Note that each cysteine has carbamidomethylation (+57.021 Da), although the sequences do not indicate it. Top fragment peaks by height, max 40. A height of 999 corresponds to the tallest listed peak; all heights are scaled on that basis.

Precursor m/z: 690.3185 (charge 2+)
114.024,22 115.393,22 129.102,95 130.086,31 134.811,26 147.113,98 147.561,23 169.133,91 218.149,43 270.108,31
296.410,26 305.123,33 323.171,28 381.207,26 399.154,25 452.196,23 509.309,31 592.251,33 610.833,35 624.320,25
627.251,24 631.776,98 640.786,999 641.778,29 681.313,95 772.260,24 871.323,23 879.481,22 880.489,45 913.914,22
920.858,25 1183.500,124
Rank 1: VPGDEEEDKYAK, probability 99%
Monoisotopic mass: 1378.6252 Da
Precursor error: -2.0 ppm
Intensity explained: 81%
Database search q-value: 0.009
Protein's organism: Psylliodes chrysocephalus
Peaks accounted for: 147.113 [y1] | 218.149 [y2] | 381.207 [y3] | 509.309 [y4] | 624.320 [y5] | 1183.500 [y10] | 592.251 [y10++] | 640.786 [y11++] | 627.251 [b6] | 871.323 [b8] | 129.102 [y1-H2O] | 130.086 [y1-NH3] | 631.776 [y11-H2O++] | 169.133 [a2] | 681.313 [p-H2O++] | 270.108 [PGD internal]

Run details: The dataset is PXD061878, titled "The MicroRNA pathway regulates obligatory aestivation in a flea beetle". The material is from Psylliodes chrysocephalus. Recorded for this sample: material: whole body, adult females (pool of 4). Protein digestion was performed with trypsin. Spectra from Q Exactive, fragmentation method HCD.